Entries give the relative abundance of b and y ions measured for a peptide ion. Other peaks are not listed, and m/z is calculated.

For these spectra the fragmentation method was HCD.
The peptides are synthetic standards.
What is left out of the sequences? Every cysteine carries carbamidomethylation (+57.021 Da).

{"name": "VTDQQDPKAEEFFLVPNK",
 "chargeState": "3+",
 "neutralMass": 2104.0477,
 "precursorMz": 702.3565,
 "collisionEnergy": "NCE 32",
 "mz_array": [147.11, 201.12, 261.16, 316.15, 358.21, 359.22, 444.21, 457.28, 570.36, 572.27, 661.36, 687.29, 694.82, 709.89, 717.43, 767.40, 831.43, 864.50, 895.46, 952.97, 993.54, 1003.50, 1122.58, 1193.62, 1241.56, 1388.63, 1418.77, 1533.79],
 "intensity_array": [9, 15, 11, 2, 100, 15, 3, 13, 6, 2, 1, 5, 1, 15, 5, 2, 3, 3, 3, 7, 3, 7, 2, 4, 2, 1, 3, 1],
 "assignment": ["y1", "b2", "y2", "b3", "y3", "y6^2+", "b4", "y4", "y5", "b5", "y11^2+", "b6", "b12^2+", "y12^2+", "y6", "y13^2+", "y14^2+", "y7", "y15^2+", "y16^2+", "y8", "y17^2+", "y9", "y10", "b11", "b12", "y12", "y13"]}

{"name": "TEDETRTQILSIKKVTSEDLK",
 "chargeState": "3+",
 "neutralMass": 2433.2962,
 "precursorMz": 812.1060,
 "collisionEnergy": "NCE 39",
 "mz_array": [147.11, 231.10, 260.20, 346.12, 375.22, 481.21, 504.27, 591.30, 692.35, 732.32, 791.41, 919.51, 961.42, 1074.51, 1274.62],
 "intensity_array": [100, 35, 75, 18, 17, 7, 9, 15, 33, 17, 25, 32, 45, 16, 24],
 "assignment": ["y1", "b2", "y2", "b3", "y3", "b8^2+", "y4", "y5", "y6", "b6", "y7", "y8", "b8", "b9", "b11"]}

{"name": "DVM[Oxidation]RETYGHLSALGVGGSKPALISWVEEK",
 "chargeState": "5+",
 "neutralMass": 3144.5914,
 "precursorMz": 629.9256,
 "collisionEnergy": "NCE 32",
 "mz_array": [147.11, 215.10, 276.16, 345.68, 389.19, 405.20, 504.27, 553.24, 609.78, 650.37, 653.30, 688.82, 690.35, 691.35, 715.02, 722.40, 745.36, 750.91, 752.72, 773.87, 777.38, 800.44, 823.40, 828.95, 851.91, 880.43, 890.46, 914.47, 1171.64],
 "intensity_array": [50, 8, 35, 6, 8, 36, 71, 58, 47, 10, 68, 78, 54, 24, 9, 20, 49, 61, 10, 99, 100, 10, 31, 17, 17, 23, 18, 11, 27],
 "assignment": ["y1", "b2", "y2", "y5^2+", "y6^2+", "y3", "y4", "b9^2+", "b10^2+", "y11^2+", "b11^2+", "b12^2+", "y5", "b20^3+", "b21^3+", "y13^2+", "b13^2+", "y14^2+", "b22^3+", "b14^2+", "y6", "y15^2+", "b15^2+", "y16^2+", "b16^2+", "b17^2+", "y7", "b26^3+", "y10"]}

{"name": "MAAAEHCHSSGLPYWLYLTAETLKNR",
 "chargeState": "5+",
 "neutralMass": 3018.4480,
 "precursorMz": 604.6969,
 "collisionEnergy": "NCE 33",
 "mz_array": [175.12, 203.08, 274.12, 289.16, 316.20, 345.16, 380.72, 403.56, 416.24, 417.26, 450.53, 454.68, 466.76, 474.20, 498.19, 523.30, 530.34, 541.71, 570.22, 589.99, 604.84, 611.26, 626.76, 631.39, 661.38, 675.29, 754.42, 756.82, 760.43, 771.29, 831.47, 849.86, 884.48, 906.40, 908.35, 932.52, 995.38, 1045.60, 1139.44, 1208.66, 1252.52, 1321.75, 1512.64],
 "intensity_array": [6, 7, 6, 9, 4, 2, 6, 1, 17, 15, 1, 2, 70, 2, 4, 59, 11, 3, 44, 2, 100, 3, 78, 24, 28, 26, 9, 35, 24, 2, 28, 8, 2, 3, 3, 42, 1, 11, 3, 5, 18, 1, 2],
 "assignment": ["y1", "b2", "b3", "y2", "y5^2+", "b4", "y6^2+", "y10^3+", "y7^2+", "y3", "b13^3+", "b8^2+", "y8^2+", "b5", "b9^2+", "y9^2+", "y4", "b10^2+", "b11^2+", "y14^3+", "y10^2+", "b6", "b12^2+", "y5", "y11^2+", "b13^2+", "y12^2+", "b14^2+", "y6", "b7", "y7", "b15^2+", "y14^2+", "b16^2+", "b8", "y8", "b9", "y9", "b11", "y10", "b12", "y11", "b14"]}

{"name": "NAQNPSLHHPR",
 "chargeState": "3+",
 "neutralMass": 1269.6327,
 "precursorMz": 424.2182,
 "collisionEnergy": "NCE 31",
 "mz_array": [175.12, 186.09, 205.12, 272.17, 273.65, 314.15, 330.19, 373.71, 409.23, 422.23, 479.25, 543.28, 546.29, 548.77, 578.80, 659.37, 746.41, 843.46],
 "intensity_array": [43, 33, 10, 91, 22, 9, 12, 13, 69, 100, 21, 4, 57, 6, 4, 36, 29, 72],
 "assignment": ["y1", "b2", "y3^2+", "y2", "y4^2+", "b3", "y5^2+", "y6^2+", "y3", "y7^2+", "y8^2+", "y9^2+", "y4", "b10^2+", "y10^2+", "y5", "y6", "y7"]}